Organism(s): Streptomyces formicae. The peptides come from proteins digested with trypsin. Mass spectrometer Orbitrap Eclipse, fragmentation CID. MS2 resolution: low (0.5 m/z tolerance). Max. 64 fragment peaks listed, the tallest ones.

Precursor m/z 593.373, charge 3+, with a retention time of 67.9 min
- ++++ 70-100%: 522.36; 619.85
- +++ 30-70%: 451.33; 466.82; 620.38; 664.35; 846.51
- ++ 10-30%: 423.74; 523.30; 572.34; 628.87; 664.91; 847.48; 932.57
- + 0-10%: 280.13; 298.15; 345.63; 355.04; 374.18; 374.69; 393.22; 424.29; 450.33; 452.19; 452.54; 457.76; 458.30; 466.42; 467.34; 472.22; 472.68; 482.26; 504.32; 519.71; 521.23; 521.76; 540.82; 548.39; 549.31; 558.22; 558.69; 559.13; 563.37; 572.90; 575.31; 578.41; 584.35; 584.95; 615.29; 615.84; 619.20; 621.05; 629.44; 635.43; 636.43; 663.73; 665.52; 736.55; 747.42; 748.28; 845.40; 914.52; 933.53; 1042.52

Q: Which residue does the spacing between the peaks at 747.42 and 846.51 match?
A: A residue mass of 99.07, that of valine (V), matches the observed gap of 99.09.

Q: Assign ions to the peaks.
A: 451.33 [y(1) +K(+304.21)]; 522.36 [y(2) +A]; 635.43 [y(3) +I]; 736.55 [y(4) +T]; 932.57 [y(6) +PV]; 466.82 [y(6)(2+)]; 548.39 [b(3) +(+304.21)-AAT]; 747.42 [b(6) +AAG]; 374.18 [b(6)(2+)]; 846.51 [b(7) +V]; 423.74 [b(7)(2+)]; 521.76 [b(9)(2+) +PV]; 572.34 [b(10)(2+) +T]; 628.87 [b(11)(2+) +I]; 664.35 [b(12)(2+) +A]; 563.37 [b(10)-18(2+)]; 619.85 [b(11)-18(2+)]; 452.19 [y(1)+i]; 523.30 [y(2)+i]; 636.43 [y(3)+i]; 748.28 [b(6)+i]; 847.48 [b(7)+i]; 933.53 [y(6)+i]

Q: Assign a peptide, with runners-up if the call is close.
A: (+304.21)-AATAAGVPVTIAK(+304.21) [99%]

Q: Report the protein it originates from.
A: Phosphocarrier protein HPr (KY5_5977c, A0A291QHS7), residues 25 to 37.

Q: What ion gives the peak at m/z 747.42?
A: At m/z 747.42 the ion is b(6), which denotes the first 6 residues (AATAAG), charge 1+.

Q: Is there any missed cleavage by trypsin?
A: Count: 0.